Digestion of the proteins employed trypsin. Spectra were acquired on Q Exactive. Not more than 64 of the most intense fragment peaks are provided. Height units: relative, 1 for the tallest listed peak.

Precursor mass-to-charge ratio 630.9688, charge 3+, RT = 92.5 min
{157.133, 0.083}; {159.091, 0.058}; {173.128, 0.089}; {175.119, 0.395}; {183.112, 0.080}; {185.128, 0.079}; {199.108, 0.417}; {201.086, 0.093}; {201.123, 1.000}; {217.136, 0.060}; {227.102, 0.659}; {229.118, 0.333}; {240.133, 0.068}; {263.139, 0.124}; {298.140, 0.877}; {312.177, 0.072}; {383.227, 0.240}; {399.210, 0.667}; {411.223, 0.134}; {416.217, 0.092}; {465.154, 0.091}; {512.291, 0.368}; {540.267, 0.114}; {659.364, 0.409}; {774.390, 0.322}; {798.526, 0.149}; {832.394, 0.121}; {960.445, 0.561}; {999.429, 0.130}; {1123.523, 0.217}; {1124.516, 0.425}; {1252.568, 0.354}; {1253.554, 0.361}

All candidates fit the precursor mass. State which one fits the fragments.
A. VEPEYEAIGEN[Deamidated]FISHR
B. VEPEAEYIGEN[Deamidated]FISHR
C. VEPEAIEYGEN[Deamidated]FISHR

VEPEAIEYGEN[Deamidated]FISHR, listed as C. Matching b and y ions: 8 for A, 8 for B and 10 for C.

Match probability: 99%
Fragment ions:
  175.12 y1
  312.18 y2
  399.21 y3
  512.29 y4
  659.36 y5
  774.39 y6
  960.45 y8
  1123.52 y9
  1252.57 y10
  229.12 b2
  201.12 a2
  157.13 internal AI-CO
  185.13 internal AI
  199.11 internal EP-CO
  201.09 internal EA
  227.10 internal EP
  298.14 internal PEA
  411.22 internal PEAI
  540.27 internal PEAIE